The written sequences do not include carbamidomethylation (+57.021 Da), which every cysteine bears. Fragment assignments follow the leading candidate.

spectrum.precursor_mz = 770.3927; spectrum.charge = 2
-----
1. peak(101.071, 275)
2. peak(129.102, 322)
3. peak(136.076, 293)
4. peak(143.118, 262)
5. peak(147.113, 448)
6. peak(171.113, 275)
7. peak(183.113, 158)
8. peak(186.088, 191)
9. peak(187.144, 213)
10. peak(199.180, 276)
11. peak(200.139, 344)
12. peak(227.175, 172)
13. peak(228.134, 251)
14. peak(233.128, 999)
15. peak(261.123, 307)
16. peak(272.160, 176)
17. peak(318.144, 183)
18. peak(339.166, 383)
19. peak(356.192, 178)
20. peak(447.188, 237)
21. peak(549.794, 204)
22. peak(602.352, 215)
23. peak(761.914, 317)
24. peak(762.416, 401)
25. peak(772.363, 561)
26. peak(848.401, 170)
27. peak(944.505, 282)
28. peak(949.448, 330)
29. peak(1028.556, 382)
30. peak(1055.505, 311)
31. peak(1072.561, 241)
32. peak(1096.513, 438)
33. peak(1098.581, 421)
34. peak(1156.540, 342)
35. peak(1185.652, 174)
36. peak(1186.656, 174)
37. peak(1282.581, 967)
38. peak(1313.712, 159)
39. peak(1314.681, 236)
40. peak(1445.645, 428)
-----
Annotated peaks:
147.113 → y(1) +K
171.113 → b(2) +AV
272.160 → b(3) +T
129.102 → y(1)-H2O
143.118 → a(2)
101.071 → imm. Q
136.076 → imm. Y
Plausible peptides:
#1 AVTLTDAQMAEYVK - 0.60
Precursor neutral mass: 1538.771 Da

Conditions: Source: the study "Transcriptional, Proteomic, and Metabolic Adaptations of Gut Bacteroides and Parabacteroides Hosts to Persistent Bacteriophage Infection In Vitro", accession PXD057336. Protein digestion was performed with trypsin. The fragmentation method was HCD, and the measurements were made on Orbitrap Exploris 480.